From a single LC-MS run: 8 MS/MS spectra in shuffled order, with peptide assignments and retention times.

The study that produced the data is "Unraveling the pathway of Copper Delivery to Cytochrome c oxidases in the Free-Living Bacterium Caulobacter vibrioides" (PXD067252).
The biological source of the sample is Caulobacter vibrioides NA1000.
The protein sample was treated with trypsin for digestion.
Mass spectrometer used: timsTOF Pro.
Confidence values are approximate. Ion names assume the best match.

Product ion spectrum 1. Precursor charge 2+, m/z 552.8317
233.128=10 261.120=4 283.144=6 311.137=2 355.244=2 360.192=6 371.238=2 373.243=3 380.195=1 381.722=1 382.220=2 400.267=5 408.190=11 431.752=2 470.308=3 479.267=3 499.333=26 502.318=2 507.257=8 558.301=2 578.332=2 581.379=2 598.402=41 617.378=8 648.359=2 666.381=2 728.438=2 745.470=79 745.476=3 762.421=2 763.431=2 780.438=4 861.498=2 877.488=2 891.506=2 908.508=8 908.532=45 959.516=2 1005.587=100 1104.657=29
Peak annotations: 400.267 is y3, 499.333 is y4, 598.402 is y5, 745.470 is y6, 373.243 is y6²⁺, 908.532 is y7, 1005.587 is y8, 360.192 is b3, 507.257 is b4, 861.498 is b7, 581.379 is y5-NH3, 728.438 is y6-NH3, 891.506 is y7-NH3, 479.267 is a4, 1104.657 is p, 233.128 is PY-CO internal, 261.120 is PY internal, 283.144 is YF-CO internal, 311.137 is YF internal, 355.244 is VVR internal, 408.190 is PYF internal
Top candidate: VPYFVVRPK
Match confidence: near certain, 99%
Recorded at 30.0 min

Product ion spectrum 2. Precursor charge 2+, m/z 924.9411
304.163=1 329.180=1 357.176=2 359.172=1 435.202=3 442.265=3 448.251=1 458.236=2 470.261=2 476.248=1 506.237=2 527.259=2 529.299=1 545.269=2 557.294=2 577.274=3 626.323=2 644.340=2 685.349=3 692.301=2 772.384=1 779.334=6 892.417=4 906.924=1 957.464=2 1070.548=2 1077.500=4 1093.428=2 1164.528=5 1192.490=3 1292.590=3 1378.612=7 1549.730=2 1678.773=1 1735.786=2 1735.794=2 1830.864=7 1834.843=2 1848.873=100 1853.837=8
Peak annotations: 304.163 is y2, 435.202 is y3, 506.237 is y4, 577.274 is y5, 692.301 is y6, 779.334 is y7, 892.417 is y8, 1077.500 is y10, 1164.528 is y11, 1292.590 is y12, 1549.730 is y15, 1678.773 is y16, 1735.794 is y17, 357.176 is b4, 470.261 is b5, 557.294 is b6, 685.349 is b7, 772.384 is b8, 957.464 is b10, 1070.548 is b11, 329.180 is a4, 442.265 is a5, 529.299 is a6, 1848.873 is p
Top candidate: LGEGLSQSGQLSDAAMER
Match confidence: near certain, 99%
Recorded at 31.6 min

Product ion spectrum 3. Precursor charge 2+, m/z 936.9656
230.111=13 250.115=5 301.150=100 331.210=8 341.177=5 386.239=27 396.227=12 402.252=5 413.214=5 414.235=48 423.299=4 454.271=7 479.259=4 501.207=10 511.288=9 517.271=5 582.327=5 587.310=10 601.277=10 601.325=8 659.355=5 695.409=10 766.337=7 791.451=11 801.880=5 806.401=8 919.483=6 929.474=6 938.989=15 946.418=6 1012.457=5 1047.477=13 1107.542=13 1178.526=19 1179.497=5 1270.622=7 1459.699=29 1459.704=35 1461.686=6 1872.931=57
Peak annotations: 331.210 is y3, 402.252 is y4, 517.271 is y5, 1047.477 is y9, 1178.526 is y10, 1459.699 is y13, 230.111 is b2, 301.150 is b3, 414.235 is b4, 511.288 is b5, 582.327 is b6, 695.409 is b7, 396.227 is b4-H2O, 386.239 is a4, 1872.931 is p, 501.207 is QWDA internal
Top candidate: TQALPAIMTDQWDAGVR
Match confidence: near certain, 99%
Recorded at 40.9 min

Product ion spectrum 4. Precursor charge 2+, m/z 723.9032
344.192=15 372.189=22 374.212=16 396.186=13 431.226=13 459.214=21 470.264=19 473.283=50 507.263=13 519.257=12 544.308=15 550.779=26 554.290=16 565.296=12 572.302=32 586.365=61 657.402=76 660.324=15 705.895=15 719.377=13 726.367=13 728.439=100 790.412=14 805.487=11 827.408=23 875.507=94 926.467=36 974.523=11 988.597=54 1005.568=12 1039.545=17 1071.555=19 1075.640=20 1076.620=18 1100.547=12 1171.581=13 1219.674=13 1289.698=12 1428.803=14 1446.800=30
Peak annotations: 374.212 is y3, 473.283 is y4, 586.365 is y5, 657.402 is y6, 728.439 is y7, 875.507 is y8, 988.597 is y9, 1075.640 is y10, 1219.674 is y12, 372.189 is b5, 459.214 is b6, 572.302 is b7, 719.377 is b8, 790.412 is b9, 974.523 is b11, 554.290 is b7-H2O, 344.192 is a5, 431.226 is a6, 544.308 is a7, 1446.800 is p
Top candidate: GVAGSSLFAALVQAR
Match confidence: near certain, 99%
Recorded at 44.4 min

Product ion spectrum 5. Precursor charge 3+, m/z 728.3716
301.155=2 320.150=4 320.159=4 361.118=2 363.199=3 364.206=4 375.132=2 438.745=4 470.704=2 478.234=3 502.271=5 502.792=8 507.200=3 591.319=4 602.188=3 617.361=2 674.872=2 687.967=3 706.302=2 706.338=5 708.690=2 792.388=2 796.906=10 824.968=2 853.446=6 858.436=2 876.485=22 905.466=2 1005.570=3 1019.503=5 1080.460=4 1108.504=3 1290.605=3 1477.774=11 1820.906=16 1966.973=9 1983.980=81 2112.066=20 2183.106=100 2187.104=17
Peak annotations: 876.485 is y7, 438.745 is y7²⁺, 502.792 is y8²⁺, 1477.774 is y12, 796.906 is y13²⁺, 853.446 is y14²⁺, 1820.906 is y15, 1983.980 is y16, 2112.066 is y17, 363.199 is b3, 478.234 is b4, 591.319 is b5, 706.338 is b6, 1080.460 is b9, 1966.973 is y16-NH3, 1290.605 is b11-NH3, 2183.106 is p, 361.118 is DMN internal, 375.132 is MNE internal
Top candidate: AKYDLDMNEVKPYLQLDK
Match confidence: near certain, 99%
Recorded at 37.6 min

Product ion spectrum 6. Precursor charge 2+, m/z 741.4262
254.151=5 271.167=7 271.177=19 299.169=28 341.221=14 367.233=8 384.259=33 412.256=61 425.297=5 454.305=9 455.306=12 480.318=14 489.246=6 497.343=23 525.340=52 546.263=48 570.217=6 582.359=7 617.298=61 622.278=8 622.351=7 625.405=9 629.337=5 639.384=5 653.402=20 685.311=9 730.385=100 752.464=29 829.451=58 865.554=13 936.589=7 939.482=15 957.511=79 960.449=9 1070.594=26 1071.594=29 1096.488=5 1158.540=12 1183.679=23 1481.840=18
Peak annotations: 489.246 is y4, 546.263 is y5, 617.298 is y6, 730.385 is y7, 829.451 is y8, 957.511 is y9, 1070.594 is y10, 1183.679 is y11, 299.169 is b4, 412.256 is b5, 525.340 is b6, 653.402 is b7, 752.464 is b8, 865.554 is b9, 936.589 is b10, 271.177 is a4, 384.259 is a5, 497.343 is a6, 625.405 is a7, 1481.840 is p, 341.221 is IQV internal, 454.305 is LIQV internal, 1071.594 is y10 M+1
Top candidate: AGGILIQVIAGDQAR
Match confidence: near certain, 99%
Recorded at 40.9 min

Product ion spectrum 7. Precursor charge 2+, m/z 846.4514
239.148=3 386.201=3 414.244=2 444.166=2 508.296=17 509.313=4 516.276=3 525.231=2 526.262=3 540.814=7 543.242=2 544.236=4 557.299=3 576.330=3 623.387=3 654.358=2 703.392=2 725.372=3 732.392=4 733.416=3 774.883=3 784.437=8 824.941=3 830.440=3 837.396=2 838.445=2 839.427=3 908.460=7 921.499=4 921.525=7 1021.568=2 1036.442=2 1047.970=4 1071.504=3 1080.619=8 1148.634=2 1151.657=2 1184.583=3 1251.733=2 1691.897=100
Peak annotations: 508.296 is y4, 784.437 is y6, 921.499 is y7, 1148.634 is y9, 703.392 is y12²⁺, 386.201 is b4, 908.460 is b9, 1071.504 is b10, 1184.583 is b11, 526.262 is b6-H2O, 1691.897 is p
Top candidate: TQGVGTQVHYIPVHR
Match confidence: near certain, 99%
Recorded at 24.7 min

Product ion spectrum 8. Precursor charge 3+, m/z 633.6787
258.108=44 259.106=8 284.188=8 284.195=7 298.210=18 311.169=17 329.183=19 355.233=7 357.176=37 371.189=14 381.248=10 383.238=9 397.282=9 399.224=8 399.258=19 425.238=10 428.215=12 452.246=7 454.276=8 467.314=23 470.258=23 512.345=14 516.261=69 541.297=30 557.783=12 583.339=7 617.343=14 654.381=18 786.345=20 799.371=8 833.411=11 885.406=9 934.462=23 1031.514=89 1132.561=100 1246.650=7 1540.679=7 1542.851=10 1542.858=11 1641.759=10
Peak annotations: 383.238 is y3, 454.276 is y4, 617.343 is y5, 833.411 is y7, 934.462 is y8, 1031.514 is y9, 516.261 is y9²⁺, 1132.561 is y10, 1542.851 is y14, 258.108 is b3, 357.176 is b4, 470.258 is b5, 541.297 is b6, 654.381 is b7, 557.783 is y10-H2O²⁺, 452.246 is b5-H2O, 329.183 is a4, 284.195 is AVL internal, 298.210 is LAL internal, 355.233 is AVLA internal, 397.282 is VLAL internal, 399.224 is DAVL internal, 399.258 is ALIT internal
Top candidate: ADAVLALITPTTDYAHVK
Match confidence: near certain, 99%
Recorded at 40.4 min